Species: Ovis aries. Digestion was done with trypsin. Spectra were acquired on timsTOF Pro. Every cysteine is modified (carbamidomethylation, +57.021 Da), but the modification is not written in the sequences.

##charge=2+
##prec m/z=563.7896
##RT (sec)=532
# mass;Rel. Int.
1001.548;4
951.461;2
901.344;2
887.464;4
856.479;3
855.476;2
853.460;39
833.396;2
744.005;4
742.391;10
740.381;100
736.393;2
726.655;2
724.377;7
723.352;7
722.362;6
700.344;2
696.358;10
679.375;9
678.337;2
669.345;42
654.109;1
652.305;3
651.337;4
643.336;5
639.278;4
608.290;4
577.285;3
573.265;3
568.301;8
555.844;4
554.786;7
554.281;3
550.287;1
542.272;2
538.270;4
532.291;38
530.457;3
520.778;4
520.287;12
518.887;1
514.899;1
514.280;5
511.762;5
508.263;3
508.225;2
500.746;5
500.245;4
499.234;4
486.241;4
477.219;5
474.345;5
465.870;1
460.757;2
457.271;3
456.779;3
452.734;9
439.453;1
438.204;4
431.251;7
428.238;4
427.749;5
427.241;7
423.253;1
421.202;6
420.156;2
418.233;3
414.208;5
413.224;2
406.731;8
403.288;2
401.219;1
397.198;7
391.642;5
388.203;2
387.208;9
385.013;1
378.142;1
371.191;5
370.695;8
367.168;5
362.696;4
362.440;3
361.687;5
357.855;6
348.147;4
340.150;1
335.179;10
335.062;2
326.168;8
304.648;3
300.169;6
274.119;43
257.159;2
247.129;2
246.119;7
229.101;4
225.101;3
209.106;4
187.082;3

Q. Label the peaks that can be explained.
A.
532.291,y4
669.345,y5 +H
335.179,y5²⁺
740.381,y6 +A
370.695,y6²⁺
853.460,y7 +I
427.241,y7²⁺
520.287,y8²⁺ +W
274.119,b2 +SW
387.208,b3 +I
696.358,b6 +AHT
414.208,y3-NH3
514.280,y4-H2O
651.337,y5-H2O
652.305,y5-NH3
326.168,y5-H2O²⁺
722.362,y6-H2O
723.352,y6-NH3
361.687,y6-H2O²⁺
418.233,y7-H2O²⁺
511.762,y8-NH3²⁺
577.285,b5-H2O
678.337,b6-H2O
246.119,a2
554.786,precursor-H2O²⁺
209.106,internal AH

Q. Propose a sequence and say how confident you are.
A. SWIAHTQQR (99%)

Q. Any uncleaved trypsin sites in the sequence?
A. Count: 0.

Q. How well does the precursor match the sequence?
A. The theoretical m/z is 563.7912, which gives an error of -2.9 ppm.

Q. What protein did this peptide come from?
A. Reticulocalbin 3 (RCN3, A0AC11BA43), residues 104 to 112 (not unique: other genes encoding it, 1).